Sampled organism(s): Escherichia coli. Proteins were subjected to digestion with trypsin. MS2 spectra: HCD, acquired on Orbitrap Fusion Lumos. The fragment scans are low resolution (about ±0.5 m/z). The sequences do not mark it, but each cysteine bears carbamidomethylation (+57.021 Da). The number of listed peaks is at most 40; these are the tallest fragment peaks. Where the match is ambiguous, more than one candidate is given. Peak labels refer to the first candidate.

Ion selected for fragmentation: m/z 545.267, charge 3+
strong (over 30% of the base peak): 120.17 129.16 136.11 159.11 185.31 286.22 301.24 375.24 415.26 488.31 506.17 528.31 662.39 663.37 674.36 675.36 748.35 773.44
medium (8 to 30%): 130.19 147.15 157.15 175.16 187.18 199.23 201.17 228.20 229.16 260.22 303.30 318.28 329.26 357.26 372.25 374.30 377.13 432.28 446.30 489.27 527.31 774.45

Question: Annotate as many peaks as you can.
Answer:
147.15 y1 +K
260.22 y2 +I
374.30 y3 +N
488.31 y4 +N
674.36 y5 +W
773.44 y6 +V
377.13 b3 +SCE
506.17 b4 +E
748.35 b6 +LE
129.16 y1-H2O
357.26 y3-NH3
159.11 imm(W)
489.27 y4+i
675.36 y5+i
774.45 y6+i

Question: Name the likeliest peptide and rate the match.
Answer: SCEELEIVWNNIK
How sure: 99%
Not ruled out: none

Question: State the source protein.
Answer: Serine acetyltransferase (cysE, P0A9D6), residues 2 to 14.

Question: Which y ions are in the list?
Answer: y1, y2, y3, y4, y5 and y6.

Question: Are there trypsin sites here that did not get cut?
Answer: It has none.